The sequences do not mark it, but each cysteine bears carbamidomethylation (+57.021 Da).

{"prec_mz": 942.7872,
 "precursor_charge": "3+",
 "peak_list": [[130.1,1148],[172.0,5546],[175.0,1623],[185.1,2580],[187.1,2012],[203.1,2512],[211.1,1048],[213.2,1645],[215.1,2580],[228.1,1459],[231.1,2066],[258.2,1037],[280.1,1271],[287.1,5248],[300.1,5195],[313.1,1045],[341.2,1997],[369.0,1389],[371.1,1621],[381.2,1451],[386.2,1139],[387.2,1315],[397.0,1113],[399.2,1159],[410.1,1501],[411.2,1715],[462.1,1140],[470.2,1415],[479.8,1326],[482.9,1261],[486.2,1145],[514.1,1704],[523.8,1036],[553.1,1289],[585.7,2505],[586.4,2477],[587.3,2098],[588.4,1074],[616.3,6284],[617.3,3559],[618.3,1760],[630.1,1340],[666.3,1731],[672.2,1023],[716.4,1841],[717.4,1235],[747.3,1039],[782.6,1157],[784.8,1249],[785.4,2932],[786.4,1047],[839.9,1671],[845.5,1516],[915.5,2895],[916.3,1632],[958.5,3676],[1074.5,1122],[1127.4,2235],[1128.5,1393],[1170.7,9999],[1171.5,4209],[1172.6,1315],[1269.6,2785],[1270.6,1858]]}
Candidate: NGDVDSQEADVQPSDVPDNKESVILR (99%)
Mods: none | Mass error: +2.9 ppm | Backbone bonds with an ion: 11 of 25 | Protein's organism: Rattus norvegicus | Observed mass: 2825.340 Da | Order taken from the database: N1-G2, D5-S6, Q7-Q12, P13-D15, P17-D18, N19-K20, S22-L25
Peak assignments: 172.0 b2; 175.0 y1; 287.1 b3; 386.2 b4; 479.8 y8^2; 587.3 y5; 588.4 y5 13C; 716.4 y6; 747.3 y20^3; 784.8 y14^2; 958.5 y8; 1170.7 y10; 1171.5 y10 13C; 1269.6 y11

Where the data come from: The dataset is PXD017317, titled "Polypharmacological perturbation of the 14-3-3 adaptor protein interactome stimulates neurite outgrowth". The biological source of the sample is Rattus norvegicus. Sample details: material: cortical neuron lysate; time: 7 days in vitro; extract: GST-14-3-3 epsilon pull-down. The protease used was trypsin. These spectra were measured on Orbitrap Fusion. The fragment scans are low resolution (about ±0.5 m/z).